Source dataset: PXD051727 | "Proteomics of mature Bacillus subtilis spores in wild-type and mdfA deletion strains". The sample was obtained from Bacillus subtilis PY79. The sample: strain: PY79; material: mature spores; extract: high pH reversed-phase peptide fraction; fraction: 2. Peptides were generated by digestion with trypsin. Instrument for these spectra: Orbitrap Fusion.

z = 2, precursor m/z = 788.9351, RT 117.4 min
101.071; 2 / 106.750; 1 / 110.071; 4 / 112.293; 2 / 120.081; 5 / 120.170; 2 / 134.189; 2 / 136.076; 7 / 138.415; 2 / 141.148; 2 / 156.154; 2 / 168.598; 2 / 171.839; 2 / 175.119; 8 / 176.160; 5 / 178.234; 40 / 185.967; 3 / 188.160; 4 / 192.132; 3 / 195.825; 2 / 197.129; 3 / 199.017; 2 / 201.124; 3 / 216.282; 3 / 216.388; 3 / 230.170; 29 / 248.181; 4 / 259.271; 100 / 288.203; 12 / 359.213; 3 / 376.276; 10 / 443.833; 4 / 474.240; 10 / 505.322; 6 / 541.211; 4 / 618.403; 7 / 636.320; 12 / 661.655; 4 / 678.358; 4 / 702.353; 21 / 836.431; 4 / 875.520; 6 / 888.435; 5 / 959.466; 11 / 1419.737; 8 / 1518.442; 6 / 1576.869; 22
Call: [TMT6plex]-EDLDWAIEK[TMT6plex] - high
Intensity explained: 32%; Observed mass: 1575.856 Da; Order not fixed by the main ion series: L3-D4
Assigned peaks: 376.28 = y1, 505.32 = y2, 618.40 = y3, 875.52 = y5, 359.21 = b1, 474.24 = b2, 702.35 = b4, 888.44 = b5, 959.47 = b6, 1576.87 = parent, 230.17 = cleaved tag